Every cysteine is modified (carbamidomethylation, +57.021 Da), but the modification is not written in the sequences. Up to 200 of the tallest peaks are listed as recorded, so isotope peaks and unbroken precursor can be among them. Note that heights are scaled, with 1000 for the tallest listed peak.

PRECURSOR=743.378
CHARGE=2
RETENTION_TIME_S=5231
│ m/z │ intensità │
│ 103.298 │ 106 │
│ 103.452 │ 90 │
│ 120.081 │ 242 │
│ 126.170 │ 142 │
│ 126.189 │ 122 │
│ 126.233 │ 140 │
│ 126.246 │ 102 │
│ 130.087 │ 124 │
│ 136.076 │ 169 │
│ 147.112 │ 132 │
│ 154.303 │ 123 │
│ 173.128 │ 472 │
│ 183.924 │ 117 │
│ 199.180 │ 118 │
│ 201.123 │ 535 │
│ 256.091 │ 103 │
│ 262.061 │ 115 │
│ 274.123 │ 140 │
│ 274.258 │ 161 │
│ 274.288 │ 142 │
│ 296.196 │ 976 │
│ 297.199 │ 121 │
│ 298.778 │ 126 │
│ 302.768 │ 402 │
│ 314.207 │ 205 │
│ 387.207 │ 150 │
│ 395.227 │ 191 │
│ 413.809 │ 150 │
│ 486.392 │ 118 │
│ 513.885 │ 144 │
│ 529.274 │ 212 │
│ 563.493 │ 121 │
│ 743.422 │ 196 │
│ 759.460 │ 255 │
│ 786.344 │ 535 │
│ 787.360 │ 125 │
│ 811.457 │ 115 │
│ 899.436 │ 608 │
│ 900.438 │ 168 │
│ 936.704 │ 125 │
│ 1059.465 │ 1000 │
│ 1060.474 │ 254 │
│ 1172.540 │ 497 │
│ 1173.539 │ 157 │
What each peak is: y(1) 147.11, y(3) 395.23, y(6) 786.34, y(7) 899.44, y(8) 1059.47, y(9) 1172.54, b(2) 201.12, b(3) 314.21, y(1)-NH3 130.09, b(3)-H2O 296.20, a(2) 173.13, LC internal 274.12, LLC internal 387.21, immonium F 120.08, b(3)-H2O iso1 297.20, y(7) iso1 900.44, y(8) iso1 1060.47, y(9) iso1 1173.54
First choice: ISLLCLMEMTFK, 0.99
PTMs: only the fixed ones
Matched intensity: 63%
Bond coverage: 7 of 11
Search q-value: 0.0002
Residues the ladder does not order: I1-S2, M7-M9, T10-F11

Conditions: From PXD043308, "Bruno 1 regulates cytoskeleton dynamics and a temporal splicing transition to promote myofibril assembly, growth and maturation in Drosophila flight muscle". The specimen is from Drosophila melanogaster. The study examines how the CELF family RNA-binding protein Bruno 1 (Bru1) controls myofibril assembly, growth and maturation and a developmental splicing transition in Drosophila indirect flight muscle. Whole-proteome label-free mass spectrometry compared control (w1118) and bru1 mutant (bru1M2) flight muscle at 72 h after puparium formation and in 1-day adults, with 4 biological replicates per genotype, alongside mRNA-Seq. The proteins underwent trypsin digestion. Fragmentation: HCD; instrument: Q Exactive HF.